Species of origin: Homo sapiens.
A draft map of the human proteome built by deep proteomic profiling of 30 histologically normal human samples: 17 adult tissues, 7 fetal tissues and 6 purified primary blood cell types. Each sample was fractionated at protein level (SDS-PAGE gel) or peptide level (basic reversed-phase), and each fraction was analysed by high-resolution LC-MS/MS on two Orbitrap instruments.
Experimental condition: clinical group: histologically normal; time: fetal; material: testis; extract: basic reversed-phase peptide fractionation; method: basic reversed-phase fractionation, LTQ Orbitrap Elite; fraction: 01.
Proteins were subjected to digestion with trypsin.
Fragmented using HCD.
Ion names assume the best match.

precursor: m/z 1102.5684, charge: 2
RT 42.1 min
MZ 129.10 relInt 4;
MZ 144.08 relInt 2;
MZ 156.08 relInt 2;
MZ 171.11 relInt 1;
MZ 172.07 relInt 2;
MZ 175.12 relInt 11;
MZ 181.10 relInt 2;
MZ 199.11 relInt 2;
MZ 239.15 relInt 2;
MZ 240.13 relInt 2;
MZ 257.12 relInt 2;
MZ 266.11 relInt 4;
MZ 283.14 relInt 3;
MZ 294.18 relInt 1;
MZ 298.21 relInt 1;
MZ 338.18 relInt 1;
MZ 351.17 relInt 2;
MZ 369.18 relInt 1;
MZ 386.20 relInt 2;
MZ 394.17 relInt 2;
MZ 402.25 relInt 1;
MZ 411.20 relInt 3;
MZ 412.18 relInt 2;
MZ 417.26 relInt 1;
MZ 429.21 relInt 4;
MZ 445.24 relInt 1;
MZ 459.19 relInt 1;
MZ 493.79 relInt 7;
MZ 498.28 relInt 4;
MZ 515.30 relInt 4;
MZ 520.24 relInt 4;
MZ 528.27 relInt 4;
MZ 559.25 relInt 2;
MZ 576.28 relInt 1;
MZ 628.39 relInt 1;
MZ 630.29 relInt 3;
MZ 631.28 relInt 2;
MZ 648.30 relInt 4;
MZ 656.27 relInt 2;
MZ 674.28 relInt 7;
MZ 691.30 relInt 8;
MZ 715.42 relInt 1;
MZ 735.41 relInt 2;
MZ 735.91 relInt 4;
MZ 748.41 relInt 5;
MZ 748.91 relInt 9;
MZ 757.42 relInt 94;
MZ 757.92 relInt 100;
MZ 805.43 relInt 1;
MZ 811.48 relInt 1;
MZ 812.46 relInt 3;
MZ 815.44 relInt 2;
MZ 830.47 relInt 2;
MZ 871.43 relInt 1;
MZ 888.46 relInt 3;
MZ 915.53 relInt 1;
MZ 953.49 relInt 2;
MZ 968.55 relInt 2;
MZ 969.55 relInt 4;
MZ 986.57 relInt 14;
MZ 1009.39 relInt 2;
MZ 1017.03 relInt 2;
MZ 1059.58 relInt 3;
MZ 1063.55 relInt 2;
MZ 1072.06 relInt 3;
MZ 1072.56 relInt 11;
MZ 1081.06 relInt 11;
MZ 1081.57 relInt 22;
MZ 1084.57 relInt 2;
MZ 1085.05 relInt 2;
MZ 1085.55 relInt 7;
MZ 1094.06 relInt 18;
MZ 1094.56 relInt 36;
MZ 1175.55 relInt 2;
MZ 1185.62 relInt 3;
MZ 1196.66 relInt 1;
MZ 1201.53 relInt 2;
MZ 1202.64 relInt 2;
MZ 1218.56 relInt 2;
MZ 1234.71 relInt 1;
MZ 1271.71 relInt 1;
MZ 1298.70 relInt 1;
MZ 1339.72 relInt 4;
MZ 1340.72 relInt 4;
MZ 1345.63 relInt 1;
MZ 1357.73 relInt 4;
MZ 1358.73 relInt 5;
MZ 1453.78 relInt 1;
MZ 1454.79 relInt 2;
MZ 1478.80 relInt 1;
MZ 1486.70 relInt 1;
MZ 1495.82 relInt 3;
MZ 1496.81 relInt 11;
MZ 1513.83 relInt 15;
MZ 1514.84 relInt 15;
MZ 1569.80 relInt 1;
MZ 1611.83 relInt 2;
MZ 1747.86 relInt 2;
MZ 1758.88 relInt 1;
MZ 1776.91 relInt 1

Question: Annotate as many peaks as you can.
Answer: 175.12 is y1 +R, 515.30 is y4 +PSR, 628.39 is y5 +L, 715.42 is y6 +S, 915.53 is y8 +SL, 986.57 is y9 +A, 493.79 is y9^2+, 1202.64 is y11 +TD, 1513.83 is y14 +PTI, 757.42 is y14^2+, 888.46 is y16^2+ +FD, 1017.03 is y18^2+ +KE, 172.07 is b1 +[+43.0058]-Q, 429.21 is b3 +KE, 576.28 is b4 +F, 691.30 is b5 +D, 1218.56 is b10, 498.28 is y4-NH3, 811.48 is y7-NH3, 968.55 is y9-H2O, 969.55 is y9-NH3, 1084.57 is y10-NH3, 1185.62 is y11-NH3, 1298.70 is y12-NH3, 1495.82 is y14-H2O, 1496.81 is y14-NH3, 748.41 is y14-H2O^2+, 748.91 is y14-NH3^2+, 1611.83 is y15-NH3, 283.14 is b2-NH3, 411.20 is b3-H2O, 412.18 is b3-NH3, 559.25 is b4-NH3, 674.28 is b5-NH3, 1201.53 is b10-NH3, 144.08 is a1, 1094.06 is precursor-NH3^2+, 171.11 is internal PT-CO, 181.10 is internal PT-H2O, 199.11 is internal PT, 520.24 is internal KEFD, 528.27 is internal PTITD, 757.92 is y14^2+ M+1, 1094.56 is precursor-NH3^2+ M+1, 1514.84 is y14 M+1

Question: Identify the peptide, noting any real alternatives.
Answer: [+43.0058]-QKEFDPTITDASLSLPSRR (high, 99%)

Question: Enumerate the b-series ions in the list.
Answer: b1, b3, b4, b5 and b10.